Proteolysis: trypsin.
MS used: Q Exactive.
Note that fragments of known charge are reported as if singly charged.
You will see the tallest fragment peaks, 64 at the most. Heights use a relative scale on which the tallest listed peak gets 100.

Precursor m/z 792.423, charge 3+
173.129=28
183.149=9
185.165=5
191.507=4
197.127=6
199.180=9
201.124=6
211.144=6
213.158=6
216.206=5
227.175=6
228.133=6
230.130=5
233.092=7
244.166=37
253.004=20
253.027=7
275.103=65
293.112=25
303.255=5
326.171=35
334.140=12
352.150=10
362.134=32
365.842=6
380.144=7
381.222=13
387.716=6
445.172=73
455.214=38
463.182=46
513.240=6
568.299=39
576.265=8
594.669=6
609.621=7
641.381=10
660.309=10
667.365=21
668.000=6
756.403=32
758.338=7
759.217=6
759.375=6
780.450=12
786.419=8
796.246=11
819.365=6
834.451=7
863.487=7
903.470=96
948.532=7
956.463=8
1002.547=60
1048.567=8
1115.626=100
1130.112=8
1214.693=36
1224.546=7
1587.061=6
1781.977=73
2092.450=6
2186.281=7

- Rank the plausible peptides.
  (ac)-SYSTLPLDELVLVFDFLHPK
Chance of being right: 99%

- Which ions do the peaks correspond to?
  internal LP-28 183.149; internal LV-28 185.165; internal LP 211.144; internal LV 213.158; y2 244.166; b2-18 275.103; b2 293.112; internal PLD 326.171; a3 352.150; b3-18 362.134; b3 380.144; y3 381.222; internal PLDE 455.214; b4-18 463.182; internal PLDEL 568.299; b5-18 576.265; y5 641.381; internal PLDELV 667.365; y6 756.403; y13^2 786.419; y14-17^2 834.451; y7 903.470; y8 1002.547; y9 1115.626; y10 1214.693; y15 1781.977